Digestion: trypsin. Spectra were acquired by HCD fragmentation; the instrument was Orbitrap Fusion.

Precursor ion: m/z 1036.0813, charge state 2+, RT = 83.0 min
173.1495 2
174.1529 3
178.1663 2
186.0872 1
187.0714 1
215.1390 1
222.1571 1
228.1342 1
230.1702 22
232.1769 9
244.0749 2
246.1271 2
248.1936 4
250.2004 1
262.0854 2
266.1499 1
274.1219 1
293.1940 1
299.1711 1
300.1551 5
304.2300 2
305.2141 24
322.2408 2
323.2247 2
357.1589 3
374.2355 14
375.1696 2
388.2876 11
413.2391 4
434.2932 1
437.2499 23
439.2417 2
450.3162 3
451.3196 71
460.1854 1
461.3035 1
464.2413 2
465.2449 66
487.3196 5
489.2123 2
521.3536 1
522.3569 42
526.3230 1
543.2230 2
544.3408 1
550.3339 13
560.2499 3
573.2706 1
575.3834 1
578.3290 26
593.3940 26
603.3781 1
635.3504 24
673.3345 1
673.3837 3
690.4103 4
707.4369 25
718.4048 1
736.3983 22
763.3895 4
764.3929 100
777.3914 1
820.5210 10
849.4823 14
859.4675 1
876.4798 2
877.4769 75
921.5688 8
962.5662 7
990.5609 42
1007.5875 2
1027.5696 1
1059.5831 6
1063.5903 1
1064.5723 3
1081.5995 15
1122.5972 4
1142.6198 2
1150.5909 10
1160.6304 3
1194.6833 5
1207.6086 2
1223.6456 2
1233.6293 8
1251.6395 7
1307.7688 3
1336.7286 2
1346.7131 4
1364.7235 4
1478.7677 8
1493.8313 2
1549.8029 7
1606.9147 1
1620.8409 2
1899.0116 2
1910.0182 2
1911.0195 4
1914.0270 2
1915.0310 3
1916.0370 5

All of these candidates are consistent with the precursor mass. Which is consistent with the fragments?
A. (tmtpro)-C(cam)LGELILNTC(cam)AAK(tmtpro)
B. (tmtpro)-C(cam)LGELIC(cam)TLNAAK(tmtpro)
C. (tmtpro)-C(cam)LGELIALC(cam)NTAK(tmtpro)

Option: B; peptide: (tmtpro)-C(cam)LGELIC(cam)TLNAAK(tmtpro).

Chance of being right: 0.99
Ions assigned: 451.3196 y1, 522.3569 y2, 593.3940 y3, 707.4369 y4, 820.5210 y5, 921.5688 y6, 1081.5995 y7, 1194.6833 y8, 1307.7688 y9, 1493.8313 y11, 1606.9147 y12, 465.2449 b1, 578.3290 b2, 635.3504 b3, 764.3929 b4, 877.4769 b5, 990.5609 b6, 1150.5909 b7, 1251.6395 b8, 1364.7235 b9, 1478.7677 b10, 1549.8029 b11, 1620.8409 b12, 434.2932 y1-NH3, 575.3834 y3-H2O, 690.4103 y4-NH3, 1063.5903 y7-H2O, 1064.5723 y7-NH3, 859.4675 b5-H2O, 1233.6293 b8-H2O, 1346.7131 b9-H2O, 437.2499 a1, 550.3339 a2, 736.3983 a4, 849.4823 a5, 962.5662 a6, 1122.5972 a7, 1223.6456 a8, 1336.7286 a9, 1027.5696 prec-NH3++, 186.0872 int NA, 187.0714 int GE, 215.1390 int TL, 228.1342 int LN, 244.0749 int C(cam)T-H2O, 246.1271 int IC(cam)-CO, 262.0854 int C(cam)T, 274.1219 int IC(cam), 299.1711 int LNA, 300.1551 int LGE, 357.1589 int IC(cam)T-H2O, 375.1696 int IC(cam)T, 413.2391 int LGEL, 489.2123 int C(cam)TLN, 305.2141 intact tag